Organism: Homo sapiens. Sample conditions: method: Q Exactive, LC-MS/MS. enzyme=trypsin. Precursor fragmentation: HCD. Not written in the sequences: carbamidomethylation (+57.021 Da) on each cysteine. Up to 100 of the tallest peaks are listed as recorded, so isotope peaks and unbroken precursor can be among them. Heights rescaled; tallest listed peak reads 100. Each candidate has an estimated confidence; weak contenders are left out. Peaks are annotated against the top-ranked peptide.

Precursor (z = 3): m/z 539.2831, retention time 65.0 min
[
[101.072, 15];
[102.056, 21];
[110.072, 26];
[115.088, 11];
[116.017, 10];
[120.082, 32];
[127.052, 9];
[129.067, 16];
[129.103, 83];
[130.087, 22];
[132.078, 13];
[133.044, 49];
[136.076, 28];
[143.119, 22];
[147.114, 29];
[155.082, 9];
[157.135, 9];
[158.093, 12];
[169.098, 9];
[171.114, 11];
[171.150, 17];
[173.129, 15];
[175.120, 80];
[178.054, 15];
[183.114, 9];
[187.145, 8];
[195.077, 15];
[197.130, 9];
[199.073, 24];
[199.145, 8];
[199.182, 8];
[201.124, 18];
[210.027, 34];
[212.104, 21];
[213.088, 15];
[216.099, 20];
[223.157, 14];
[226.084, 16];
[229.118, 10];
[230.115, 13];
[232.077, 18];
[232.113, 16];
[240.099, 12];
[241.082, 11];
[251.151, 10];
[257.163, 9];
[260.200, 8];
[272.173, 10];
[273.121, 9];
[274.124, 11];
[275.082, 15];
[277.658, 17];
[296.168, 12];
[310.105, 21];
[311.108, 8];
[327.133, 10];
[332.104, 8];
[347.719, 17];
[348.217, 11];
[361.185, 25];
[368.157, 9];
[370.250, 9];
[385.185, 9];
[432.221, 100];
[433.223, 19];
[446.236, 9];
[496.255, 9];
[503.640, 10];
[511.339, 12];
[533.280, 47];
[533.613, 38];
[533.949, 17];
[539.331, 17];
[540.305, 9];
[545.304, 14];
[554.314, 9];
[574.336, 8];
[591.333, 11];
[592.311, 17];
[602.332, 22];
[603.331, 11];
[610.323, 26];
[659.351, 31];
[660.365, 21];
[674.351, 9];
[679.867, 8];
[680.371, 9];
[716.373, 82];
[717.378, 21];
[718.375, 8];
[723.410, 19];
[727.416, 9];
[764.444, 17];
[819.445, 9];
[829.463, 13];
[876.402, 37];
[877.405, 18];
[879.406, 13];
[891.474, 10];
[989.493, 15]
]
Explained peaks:
101.072 → a1+
102.056 → immonium E
133.044 → immonium C(cam)
158.093 → y1-NH3+
175.120 → y1+
230.115 → a2+
240.099 → b2-H2O+
241.082 → b2-NH3+
257.163 → internal GAK
273.121 → y2-NH3+
275.082 → internal CGG
332.104 → internal CGGG
361.185 → y3+
368.157 → b4-H2O+
370.250 → internal GAKL
432.221 → y4+
433.223 → y4+ isotope
496.255 → b5-H2O+
533.280 → prec-H2O+++
533.613 → prec-H2O+++ isotope
533.949 → prec-H2O+++ 2nd isotope
545.304 → y5+
602.332 → y6+
603.331 → y6+ isotope
610.323 → b6-NH3+
659.351 → y7+
679.867 → y14++
680.371 → y14++ isotope
716.373 → y8+
717.378 → y8+ isotope
718.375 → y8+ 2nd isotope
723.410 → b7-NH3+
876.402 → y9+
877.405 → y9+ isotope
989.493 → y10+
Match: QEGAKLLCGGGIAADR
ID confidence: 0.99
Modifications: only the fixed ones | Monoisotopic mass: 1614.8148 Da | Precursor error: +7.8 ppm | Measured neutral mass: 1614.827 Da